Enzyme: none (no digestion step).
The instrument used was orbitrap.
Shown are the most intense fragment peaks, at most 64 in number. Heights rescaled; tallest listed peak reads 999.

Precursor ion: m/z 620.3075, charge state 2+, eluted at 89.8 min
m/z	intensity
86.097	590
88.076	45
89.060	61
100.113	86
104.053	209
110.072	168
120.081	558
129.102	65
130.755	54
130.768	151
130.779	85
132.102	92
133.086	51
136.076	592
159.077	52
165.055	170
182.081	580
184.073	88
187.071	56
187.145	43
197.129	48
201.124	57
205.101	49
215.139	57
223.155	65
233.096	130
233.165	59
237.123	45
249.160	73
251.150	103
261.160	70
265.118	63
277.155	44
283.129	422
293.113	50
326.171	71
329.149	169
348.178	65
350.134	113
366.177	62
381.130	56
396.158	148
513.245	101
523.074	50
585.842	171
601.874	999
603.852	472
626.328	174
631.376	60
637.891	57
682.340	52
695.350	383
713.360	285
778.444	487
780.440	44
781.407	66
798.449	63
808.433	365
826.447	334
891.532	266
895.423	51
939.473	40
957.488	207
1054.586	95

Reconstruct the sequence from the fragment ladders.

Precursor m/z 620.3075 at 2+ works out to 1238.600 Da neutral mass.

In the b series, reading runs from the N-terminus and begins at a proton (1.007):
b2 251.150: +250.143 = a gap that could be H + L/I
b3 366.177: +115.027 = D
b4 513.245: +147.068 = F
b5 626.328: +113.083 = L/I
b6 713.360: +87.032 = S
b7 826.447: +113.087 = L/I
b8 957.488: +131.041 = M
Delta mass, final b ion to full peptide (MH+ minus water): 264.11 = a gap that could be T + Y

Combined: {250.143}DFLSLM{264.11}. These steps give only the mass of each gap. Read L as L or I.

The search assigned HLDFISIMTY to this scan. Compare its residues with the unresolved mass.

HL weighs 250.143, for the gap of 250.143.
TY weighs 264.111, for the gap of 264.11.
Its calculated mass is 1238.601 Da, and the precursor gives 1238.600.

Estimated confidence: near certain
Annotated peaks:
y1 +Y 182.081
y2 +T 283.129
b2 +HL 251.150
b3 +D 366.177
b4 +F 513.245
b5 +I 626.328
b6 +S 713.360
b7 +I 826.447
b8 +M 957.488
y2-H2O 265.118
y3-H2O 396.158
b6-H2O 695.350
b6-H2O²⁺ 348.178
b7-H2O 808.433
b8-H2O 939.473
a2 223.155
a7 798.449
int. IS 201.124
int. MT-CO 205.101
int. MT 233.096
int. FI-CO 233.165
int. FI 261.160
Imm-L/I 86.097
Imm-M 104.053
Imm-H 110.072
Imm-F 120.081
Imm-Y 136.076
Likely also present: GEYLFERLTL, charge 2, m/z 620.83; its peaks: y1 132.102, b2 187.071, b3 350.134, y5 631.376, y6 778.444, y7 891.532, y8 1054.586